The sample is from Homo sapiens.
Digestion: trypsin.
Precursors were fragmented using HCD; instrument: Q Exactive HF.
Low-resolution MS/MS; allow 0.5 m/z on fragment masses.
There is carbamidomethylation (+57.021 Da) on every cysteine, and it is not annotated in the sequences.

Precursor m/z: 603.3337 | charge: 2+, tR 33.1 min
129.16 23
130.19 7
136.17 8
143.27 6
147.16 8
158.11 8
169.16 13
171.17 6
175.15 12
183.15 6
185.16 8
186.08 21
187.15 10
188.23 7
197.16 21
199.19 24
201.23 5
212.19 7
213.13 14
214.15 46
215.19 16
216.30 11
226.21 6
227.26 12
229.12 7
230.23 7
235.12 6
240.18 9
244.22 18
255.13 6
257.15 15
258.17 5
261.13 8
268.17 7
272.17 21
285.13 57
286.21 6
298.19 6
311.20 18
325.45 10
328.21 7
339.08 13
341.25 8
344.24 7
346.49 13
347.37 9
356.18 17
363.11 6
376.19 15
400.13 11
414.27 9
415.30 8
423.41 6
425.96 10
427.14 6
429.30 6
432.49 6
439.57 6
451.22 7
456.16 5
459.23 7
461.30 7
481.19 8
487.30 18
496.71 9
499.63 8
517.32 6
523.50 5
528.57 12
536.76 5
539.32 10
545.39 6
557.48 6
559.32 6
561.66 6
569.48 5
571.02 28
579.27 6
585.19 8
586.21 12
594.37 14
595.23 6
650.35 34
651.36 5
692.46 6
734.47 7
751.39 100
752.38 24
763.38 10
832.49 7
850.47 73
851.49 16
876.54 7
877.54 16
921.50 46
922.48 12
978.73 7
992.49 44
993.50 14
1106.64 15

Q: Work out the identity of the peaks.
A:
175.15: y1 +R
272.17: y2 +P
400.13: y3 +K
487.30: y4 +S
650.35: y5 +Y
751.39: y6 +T
376.19: y6++
850.47: y7 +V
425.96: y7++
921.50: y8 +A
461.30: y8++
992.49: y9 +A
496.71: y9++
1106.64: y10 +N
214.15: b2 +VN
285.13: b3 +A
356.18: b4 +A
158.11: y1-NH3
255.13: y2-NH3
734.47: y6-NH3
832.49: y7-H2O
197.16: b2-NH3
268.17: b3-NH3
339.08: b4-NH3
539.32: b6-NH3
186.08: a2
257.15: a3
328.21: a4
594.37: precursor-H2O++
136.17: imm. Y
651.36: y5 13C
752.38: y6 13C
851.49: y7 13C
922.48: y8 13C
993.50: y9 13C

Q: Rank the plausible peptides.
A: VNAAVTYSKPR - 99%

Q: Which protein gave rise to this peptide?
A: ATP synthase F(0) complex subunit g, mitochondrial (ATP5MG, O75964), residues 16 to 26.

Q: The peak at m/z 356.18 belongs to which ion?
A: The m/z 356.18 peak is b4, meaning the first 4 residues (VNAA), charge 1+.

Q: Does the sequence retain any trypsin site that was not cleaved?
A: Count: 0.

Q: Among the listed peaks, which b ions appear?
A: b2, b3 and b4.